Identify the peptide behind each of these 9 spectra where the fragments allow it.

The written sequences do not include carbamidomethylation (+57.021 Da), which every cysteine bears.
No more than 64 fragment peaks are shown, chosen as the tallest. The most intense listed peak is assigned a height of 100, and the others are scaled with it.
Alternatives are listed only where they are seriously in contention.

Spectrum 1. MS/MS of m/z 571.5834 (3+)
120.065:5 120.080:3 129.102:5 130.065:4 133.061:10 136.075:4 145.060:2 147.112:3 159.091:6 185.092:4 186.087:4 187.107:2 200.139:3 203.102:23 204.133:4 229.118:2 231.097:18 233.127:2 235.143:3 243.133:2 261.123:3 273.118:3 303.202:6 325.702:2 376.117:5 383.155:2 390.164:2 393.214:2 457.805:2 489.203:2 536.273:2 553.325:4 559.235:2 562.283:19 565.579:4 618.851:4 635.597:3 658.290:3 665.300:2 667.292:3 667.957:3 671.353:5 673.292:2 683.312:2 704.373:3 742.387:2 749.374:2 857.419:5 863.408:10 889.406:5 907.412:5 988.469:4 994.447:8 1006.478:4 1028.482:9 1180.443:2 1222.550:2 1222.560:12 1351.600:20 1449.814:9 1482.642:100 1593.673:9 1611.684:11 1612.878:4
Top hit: TEMEDLMSS[Formyl]KDDVGK (prob. 45%); TEMEDLMS[Formyl]SKDDVGK (prob. 40%)
The doubt is over which residue is modified.
Measured neutral mass: 1711.728 Da
Assigned peaks, taking the likeliest candidate: y1 (147.112); y2 (204.133); y3 (303.202); y8 (863.408); y9 (994.447); y11 (1222.560); y12 (1351.600); y13 (1482.642); y14 (1611.684); b2 (231.097); y1-H2O (129.102); y2-NH3 (187.107); y14-H2O (1593.673); a2 (203.102); precursor-H2O^3 (565.579); int. DL (229.118); int. MED (376.117); int. MEDL (489.203)

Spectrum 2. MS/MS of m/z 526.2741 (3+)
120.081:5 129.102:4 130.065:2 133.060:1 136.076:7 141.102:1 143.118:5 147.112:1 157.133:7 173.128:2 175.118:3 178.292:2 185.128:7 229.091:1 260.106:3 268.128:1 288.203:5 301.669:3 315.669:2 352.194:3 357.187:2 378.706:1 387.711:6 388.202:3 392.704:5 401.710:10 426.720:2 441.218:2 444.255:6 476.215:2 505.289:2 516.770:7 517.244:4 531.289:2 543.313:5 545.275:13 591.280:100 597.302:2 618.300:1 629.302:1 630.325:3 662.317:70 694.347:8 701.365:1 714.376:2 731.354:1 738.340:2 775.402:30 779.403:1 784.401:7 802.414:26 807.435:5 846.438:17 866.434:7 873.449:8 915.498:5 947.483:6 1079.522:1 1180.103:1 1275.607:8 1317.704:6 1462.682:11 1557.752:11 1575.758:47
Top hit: MQKEITALAPS[Formyl]TMK (prob. 45%); MQKEITALAPST[Formyl]MK (prob. 40%)
The doubt is over which residue is modified.
Measured neutral mass: 1575.800 Da
Assigned peaks, taking the likeliest candidate: y1 (147.112); y5 (591.280); y6 (662.317); y7 (775.402); y8 (846.438); y9 (947.483); y12 (1317.704); b2 (260.106); b3 (388.202); b4 (517.244); b5 (630.325); b5^2 (315.669); b7 (802.414); b7^2 (401.710); b8 (915.498); y1-H2O (129.102); y4-H2O (476.215); y13-H2O^2 (714.376); b6-H2O^2 (357.187); b7-H2O (784.401); b7-H2O^2 (392.704); int. AL-CO (157.133); int. AL (185.128)

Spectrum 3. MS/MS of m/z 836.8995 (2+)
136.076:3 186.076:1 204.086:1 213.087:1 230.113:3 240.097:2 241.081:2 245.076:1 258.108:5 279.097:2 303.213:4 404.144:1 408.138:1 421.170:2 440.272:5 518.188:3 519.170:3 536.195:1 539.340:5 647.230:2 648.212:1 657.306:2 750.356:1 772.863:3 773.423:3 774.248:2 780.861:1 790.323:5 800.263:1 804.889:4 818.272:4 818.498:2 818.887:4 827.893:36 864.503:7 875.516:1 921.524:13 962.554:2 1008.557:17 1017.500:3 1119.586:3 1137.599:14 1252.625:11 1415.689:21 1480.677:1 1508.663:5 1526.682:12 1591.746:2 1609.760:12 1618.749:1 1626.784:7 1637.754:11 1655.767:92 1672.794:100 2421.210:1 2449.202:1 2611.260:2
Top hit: QEYDESGPS[Formyl]IVHRK (prob. 85%)
Modified residues: formylation on S9
Calculated monoisotopic mass: 1671.7853 Da
Explained intensity: 62%
Measured neutral mass: 1671.784 Da
Assigned peaks: y2 (303.213); y3 (440.272); y4 (539.340); y7 (864.503); y8 (921.524); y9 (1008.557); y10 (1137.599); y11 (1252.625); y12 (1415.689); y13^2 (772.863); b2 (258.108); b3 (421.170); b4 (536.195); b13 (1526.682); y10-H2O (1119.586); b2-H2O (240.097); b2-NH3 (241.081); b3-NH3 (404.144); b4-H2O (518.188); b4-NH3 (519.170); b5-H2O (647.230); b5-NH3 (648.212); b13-H2O (1508.663); a2 (230.113); precursor-H2O^2 (827.893); precursor (1672.794); int. EYD (408.138); Imm-Y (136.076)

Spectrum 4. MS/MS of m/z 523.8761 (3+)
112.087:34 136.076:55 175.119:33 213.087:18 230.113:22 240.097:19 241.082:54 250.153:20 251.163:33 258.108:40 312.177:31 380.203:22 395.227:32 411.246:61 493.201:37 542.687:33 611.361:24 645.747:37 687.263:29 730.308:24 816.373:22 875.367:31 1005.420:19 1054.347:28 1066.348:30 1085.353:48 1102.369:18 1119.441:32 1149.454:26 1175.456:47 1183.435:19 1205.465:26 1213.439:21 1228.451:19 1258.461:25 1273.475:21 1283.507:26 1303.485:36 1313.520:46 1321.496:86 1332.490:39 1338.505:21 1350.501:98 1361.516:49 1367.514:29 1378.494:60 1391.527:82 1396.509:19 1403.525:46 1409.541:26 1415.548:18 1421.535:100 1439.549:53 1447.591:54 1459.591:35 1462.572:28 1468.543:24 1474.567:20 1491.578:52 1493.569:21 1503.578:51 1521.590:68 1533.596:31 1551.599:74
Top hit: QEYDESGPSIVHR with an iron(III) ion in place of three protons (+52.911 Da) (unlocalised) (prob. 90%)
Measured neutral mass: 1568.606 Da
Assigned peaks: y1 (175.119); y2 (312.177); y3 (411.246); y5 (611.361); y10 (1149.454); b2 (258.108); b2-H2O (240.097); b2-NH3 (241.082); a2 (230.113); Imm-R-NH3 (112.087); Imm-Y (136.076)

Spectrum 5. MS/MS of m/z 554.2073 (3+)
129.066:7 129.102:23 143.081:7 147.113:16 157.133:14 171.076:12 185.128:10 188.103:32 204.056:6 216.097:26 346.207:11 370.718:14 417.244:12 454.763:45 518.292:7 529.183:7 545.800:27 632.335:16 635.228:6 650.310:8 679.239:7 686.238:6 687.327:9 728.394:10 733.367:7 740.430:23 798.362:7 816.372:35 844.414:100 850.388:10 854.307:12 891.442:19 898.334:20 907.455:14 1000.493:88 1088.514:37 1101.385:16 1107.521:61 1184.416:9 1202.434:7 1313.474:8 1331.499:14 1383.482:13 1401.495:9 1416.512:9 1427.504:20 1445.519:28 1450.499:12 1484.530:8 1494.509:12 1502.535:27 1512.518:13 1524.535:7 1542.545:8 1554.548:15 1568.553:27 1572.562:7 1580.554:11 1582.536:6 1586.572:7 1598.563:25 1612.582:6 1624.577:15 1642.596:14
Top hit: NTDQASM[Oxidation]PDNTAAQK, carrying an iron(III) ion in place of three protons (+52.911 Da) at an undetermined site (prob. 85%)
Measured neutral mass: 1659.600 Da
Assigned peaks: y1 (147.113); y3 (346.207); y4 (417.244); y5 (518.292); y6 (632.335); y11 (1202.434); y13 (1445.519); b2 (216.097); y1-H2O (129.102); y11-H2O (1184.416); y13-H2O (1427.504); b14-CH4SO (1450.499); a2 (188.103)

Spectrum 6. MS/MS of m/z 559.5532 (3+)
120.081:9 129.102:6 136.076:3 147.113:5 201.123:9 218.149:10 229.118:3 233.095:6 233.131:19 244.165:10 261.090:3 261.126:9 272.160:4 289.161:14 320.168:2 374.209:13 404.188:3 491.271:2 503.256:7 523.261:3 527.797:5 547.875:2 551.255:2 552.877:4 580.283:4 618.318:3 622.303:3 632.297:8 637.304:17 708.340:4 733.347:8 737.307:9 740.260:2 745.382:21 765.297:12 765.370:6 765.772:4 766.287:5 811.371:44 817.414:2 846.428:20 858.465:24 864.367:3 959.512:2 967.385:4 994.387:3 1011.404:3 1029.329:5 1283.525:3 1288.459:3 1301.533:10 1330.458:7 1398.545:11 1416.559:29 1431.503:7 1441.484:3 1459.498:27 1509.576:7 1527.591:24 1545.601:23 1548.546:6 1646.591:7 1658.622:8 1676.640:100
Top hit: MEDGVGCLETAEEAK, carrying a calcium ion in place of two protons (+37.947 Da) at an undetermined site (prob. 90%)
Measured neutral mass: 1675.638 Da
Assigned peaks: y1 (147.113); y2 (218.149); y12 (1301.533); y13 (1416.559); y14 (1545.601); b2 (261.090); b9 (1029.329); b12 (1330.458); b13 (1459.498); y1-H2O (129.102); y2-NH3 (201.123); y12-H2O (1283.525); y13-H2O (1398.545); y14-H2O (1527.591); b13-H2O (1441.484); a2 (233.095); a13 (1431.503); precursor (1676.640)

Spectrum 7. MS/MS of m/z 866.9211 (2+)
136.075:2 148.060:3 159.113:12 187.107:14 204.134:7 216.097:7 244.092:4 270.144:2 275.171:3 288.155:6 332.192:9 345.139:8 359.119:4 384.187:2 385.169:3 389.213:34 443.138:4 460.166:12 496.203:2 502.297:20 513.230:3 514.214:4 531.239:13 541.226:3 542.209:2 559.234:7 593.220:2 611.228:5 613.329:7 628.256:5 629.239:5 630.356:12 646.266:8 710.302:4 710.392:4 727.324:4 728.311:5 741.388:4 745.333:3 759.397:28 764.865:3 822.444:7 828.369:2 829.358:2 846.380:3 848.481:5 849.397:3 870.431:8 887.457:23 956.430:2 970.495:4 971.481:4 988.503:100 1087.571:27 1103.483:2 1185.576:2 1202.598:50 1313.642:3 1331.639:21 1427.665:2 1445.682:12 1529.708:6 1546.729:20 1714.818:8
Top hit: no peptide assigned
Measured neutral mass: 1731.828 Da

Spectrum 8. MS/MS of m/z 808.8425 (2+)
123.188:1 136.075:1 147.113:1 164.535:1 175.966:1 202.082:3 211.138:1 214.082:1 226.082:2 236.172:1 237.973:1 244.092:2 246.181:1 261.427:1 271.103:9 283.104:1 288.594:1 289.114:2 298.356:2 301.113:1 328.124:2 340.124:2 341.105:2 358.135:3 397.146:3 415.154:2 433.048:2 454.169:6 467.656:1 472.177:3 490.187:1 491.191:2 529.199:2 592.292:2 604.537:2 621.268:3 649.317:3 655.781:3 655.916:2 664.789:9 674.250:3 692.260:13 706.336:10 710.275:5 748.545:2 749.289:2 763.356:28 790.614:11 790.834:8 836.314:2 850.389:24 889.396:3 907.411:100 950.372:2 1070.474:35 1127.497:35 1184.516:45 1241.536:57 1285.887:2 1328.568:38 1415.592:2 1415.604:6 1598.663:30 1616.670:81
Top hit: GGSSSGGGYGSGGGGS[Formyl]SSVK (prob. 30%); GGSSSGGGYGSGGGGSS[Formyl]SVK (prob. 30%); GGSSSGGGYGSGGGGSSS[Formyl]VK (prob. 30%)
The doubt is over which residue is modified.
Measured neutral mass: 1615.670 Da
Assigned peaks, taking the likeliest candidate: y1 (147.113); y2 (246.181); y6 (592.292); y7 (649.317); y8 (706.336); y9 (763.356); y10 (850.389); y11 (907.411); y12 (1070.474); y13 (1127.497); y14 (1184.516); y15 (1241.536); y15^2 (621.268); y16 (1328.568); y16^2 (664.789); y17 (1415.604); b3 (202.082); b4 (289.114); b7 (490.187); b9 (710.275); y11-H2O (889.396); y16-H2O^2 (655.781); b4-H2O (271.103); b5-H2O (358.135); b6-H2O (415.154); b7-H2O (472.177); b8-H2O (529.199); b9-H2O (692.260); b10-H2O (749.289); b11-H2O (836.314); precursor (1616.670); Imm-Y (136.075)

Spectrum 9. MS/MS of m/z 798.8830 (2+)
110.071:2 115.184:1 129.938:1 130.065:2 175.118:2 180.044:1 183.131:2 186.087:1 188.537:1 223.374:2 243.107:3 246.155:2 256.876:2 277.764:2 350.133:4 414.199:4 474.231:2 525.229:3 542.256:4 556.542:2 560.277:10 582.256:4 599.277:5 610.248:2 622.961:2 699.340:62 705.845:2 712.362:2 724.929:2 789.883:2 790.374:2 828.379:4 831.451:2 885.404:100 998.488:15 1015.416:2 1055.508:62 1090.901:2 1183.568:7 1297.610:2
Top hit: ADLNQGIGEPQS[Formyl]PSR (prob. 45%); ADLNQGIGEPQSPS[Formyl]R (prob. 45%)
The doubt is over which residue is modified.
Measured neutral mass: 1595.751 Da
Assigned peaks, taking the likeliest candidate: y1 (175.118); y4 (474.231); y6 (699.340); y7 (828.379); y8 (885.404); y9 (998.488); y10 (1055.508); y11 (1183.568); y12 (1297.610); y13^2 (705.845); b4 (414.199); b5 (542.256); b6 (599.277); b7 (712.362); b5-NH3 (525.229); b6-NH3 (582.256); precursor-H2O^2 (789.883); precursor-NH3^2 (790.374); int. QG (186.087); int. NQ (243.107)

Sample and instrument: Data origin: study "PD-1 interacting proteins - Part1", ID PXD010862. Sampled organism(s): Mus musculus. The study identifies proteins interacting with the coinhibitory receptor PD-1 in primary mouse CD4+ effector T cells by affinity purification of endogenously Twin-Strep-tagged PD-1 followed by mass spectrometry. Cells from PD-1-OST knock-in mice and from wild-type control mice were left unstimulated or treated with pervanadate for 2, 5 or 15 min, in three independent biological replicates. The sample was digested using trypsin. Spectra were acquired on Orbitrap Fusion Lumos. Multiply charged fragments may be listed at their singly charged m/z, since the data were charge-deconvoluted.